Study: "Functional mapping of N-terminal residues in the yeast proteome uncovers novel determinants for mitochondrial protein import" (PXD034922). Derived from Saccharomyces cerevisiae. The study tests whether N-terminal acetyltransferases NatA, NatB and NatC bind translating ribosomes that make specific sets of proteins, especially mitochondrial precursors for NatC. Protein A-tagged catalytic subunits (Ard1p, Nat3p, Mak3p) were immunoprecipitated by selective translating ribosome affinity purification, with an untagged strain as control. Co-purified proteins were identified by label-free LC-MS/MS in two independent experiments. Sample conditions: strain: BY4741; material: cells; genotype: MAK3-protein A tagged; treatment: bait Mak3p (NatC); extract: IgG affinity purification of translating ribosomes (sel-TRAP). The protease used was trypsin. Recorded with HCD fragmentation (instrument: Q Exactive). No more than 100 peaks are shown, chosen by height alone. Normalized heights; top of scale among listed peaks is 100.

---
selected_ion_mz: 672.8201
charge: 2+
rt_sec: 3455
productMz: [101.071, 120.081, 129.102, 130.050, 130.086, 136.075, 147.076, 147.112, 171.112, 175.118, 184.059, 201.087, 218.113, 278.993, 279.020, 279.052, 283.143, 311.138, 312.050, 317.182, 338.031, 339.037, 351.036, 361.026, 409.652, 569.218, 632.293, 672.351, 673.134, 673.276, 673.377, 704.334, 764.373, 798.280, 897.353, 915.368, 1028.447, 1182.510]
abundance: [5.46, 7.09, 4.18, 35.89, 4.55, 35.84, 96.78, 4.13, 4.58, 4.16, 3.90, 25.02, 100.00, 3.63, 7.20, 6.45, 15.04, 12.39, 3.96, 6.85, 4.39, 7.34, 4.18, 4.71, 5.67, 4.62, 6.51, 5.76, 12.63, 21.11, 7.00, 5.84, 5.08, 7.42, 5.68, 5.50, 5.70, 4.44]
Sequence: YFSESDSVLVAQ (prob. 90%)
Formula: C60H89N13O22
Precursor mass error: +0.8 ppm
Share of listed intensity explained: 71%
Cleavages seen: 5 of 11
Measured neutral mass: 1343.626 Da
Termini: one end was not made by the enzyme
Order taken from the database: Y1-F2, S3-V8
Interpreted peaks:
101.071 → immonium Q
120.081 → immonium F
130.050 → y1-NH3
136.075 → immonium Y
147.076 → y1
171.112 → internal-VA
201.087 → y2-NH3
218.113 → y2
283.143 → a2
311.138 → b2
317.182 → y3
897.353 → b8-H2O
915.368 → b8
1028.447 → b9